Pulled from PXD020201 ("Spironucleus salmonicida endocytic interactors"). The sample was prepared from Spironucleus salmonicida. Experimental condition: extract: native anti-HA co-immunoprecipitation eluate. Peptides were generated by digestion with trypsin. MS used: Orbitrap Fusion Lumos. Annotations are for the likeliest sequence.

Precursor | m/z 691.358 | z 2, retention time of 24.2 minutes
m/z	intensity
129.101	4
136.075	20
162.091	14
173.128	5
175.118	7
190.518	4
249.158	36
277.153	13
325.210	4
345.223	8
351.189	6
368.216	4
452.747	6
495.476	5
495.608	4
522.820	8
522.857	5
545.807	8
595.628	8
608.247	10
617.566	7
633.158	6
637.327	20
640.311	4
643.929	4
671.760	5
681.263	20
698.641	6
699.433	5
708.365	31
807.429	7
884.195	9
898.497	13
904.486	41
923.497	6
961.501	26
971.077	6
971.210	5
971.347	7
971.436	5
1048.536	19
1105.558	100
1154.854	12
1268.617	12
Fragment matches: 136.08 imm Y, 175.12 y_1, 249.16 a_2, 277.15 b_2, 345.22 y_3, 452.75 y_8(2+), 637.33 y_5, 708.37 y_6, 807.43 y_7, 904.49 y_8, 961.50 y_9, 1048.54 y_10, 1105.56 y_11, 1268.62 y_12
Potential peptides:
1) IYGSGPVAYEGIR | confident
Mods: none | Elemental formula: C63H96N16O19 | Matched intensity: 62% | Bonds covered: 10 of 12 | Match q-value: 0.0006 | From protein: Hybrid cluster protein 2 (SS50377_15959, K7R8P0) | Protein positions: 306-318 | Species: Spironucleus salmonicida | Precursor neutral mass: 1380.701 Da